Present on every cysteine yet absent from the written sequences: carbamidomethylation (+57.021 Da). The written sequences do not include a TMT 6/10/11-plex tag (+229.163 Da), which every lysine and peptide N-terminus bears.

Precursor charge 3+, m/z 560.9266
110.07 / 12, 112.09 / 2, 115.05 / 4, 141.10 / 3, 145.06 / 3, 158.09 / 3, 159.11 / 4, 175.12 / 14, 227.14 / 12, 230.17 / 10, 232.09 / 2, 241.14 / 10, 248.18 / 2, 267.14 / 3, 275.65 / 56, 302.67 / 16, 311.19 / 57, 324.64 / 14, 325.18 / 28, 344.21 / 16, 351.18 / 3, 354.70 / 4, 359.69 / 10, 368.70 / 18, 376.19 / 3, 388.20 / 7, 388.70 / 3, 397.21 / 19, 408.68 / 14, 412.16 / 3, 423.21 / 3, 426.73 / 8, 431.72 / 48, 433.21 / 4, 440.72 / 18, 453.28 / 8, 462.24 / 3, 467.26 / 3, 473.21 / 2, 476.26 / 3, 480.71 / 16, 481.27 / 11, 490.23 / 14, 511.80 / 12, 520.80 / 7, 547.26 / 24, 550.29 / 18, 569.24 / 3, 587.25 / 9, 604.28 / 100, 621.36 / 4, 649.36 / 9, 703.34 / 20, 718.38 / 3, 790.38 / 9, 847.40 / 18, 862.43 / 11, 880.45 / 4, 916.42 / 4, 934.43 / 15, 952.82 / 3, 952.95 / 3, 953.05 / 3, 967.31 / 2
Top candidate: NHS[Phospho]VSGSVGGGGGGSR
Est. probability: 99%
Modifications: phosphorylation on S3 | Molecular formula: C60[13C]4H107N23[15N]O27P | Calculated mass: 1679.7580 Da | Matched intensity: 68% | Cleavages seen: 13 of 15 | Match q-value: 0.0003 | Protein's organism: Chlamydomonas reinhardtii | Measured neutral mass: 1679.758 Da | Order not fixed by the main ion series: G13-S15
Peak labels:
m/z 175.12: y1
m/z 376.19: y4
m/z 433.21: y5
m/z 490.23: y6
m/z 547.26: y7
m/z 604.28: y8
m/z 703.34: y9
m/z 790.38: y10
m/z 847.40: y11
m/z 934.43: y12
m/z 344.21: b1
m/z 481.27: b2
m/z 241.14: b2(2+)
m/z 324.64: b3(2+)
m/z 158.09: y1-17
m/z 473.21: y6-17
m/z 587.25: y8-17
m/z 916.42: y12-18
m/z 550.29: b3-98
m/z 275.65: b3-98(2+)
m/z 649.36: b4-98
m/z 325.18: b4-98(2+)
m/z 368.70: b5-98(2+)
m/z 408.68: b5-18(2+)
m/z 397.21: b6-98(2+)
m/z 880.45: b7-98
m/z 440.72: b7-98(2+)
m/z 480.71: b7-18(2+)
m/z 453.28: a2
m/z 115.05: internal-GG
m/z 145.06: internal-SG
m/z 232.09: internal-SGS
m/z 110.07: imm(H)
m/z 112.09: imm(R-17)
m/z 230.17: tag ion

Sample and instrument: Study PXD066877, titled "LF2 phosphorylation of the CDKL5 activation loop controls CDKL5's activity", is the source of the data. Derived from Chlamydomonas reinhardtii. Sample conditions: method: TMT 6-plex, Q Exactive Plus. The protein sample was treated with trypsin for digestion. Fragmentation type: HCD.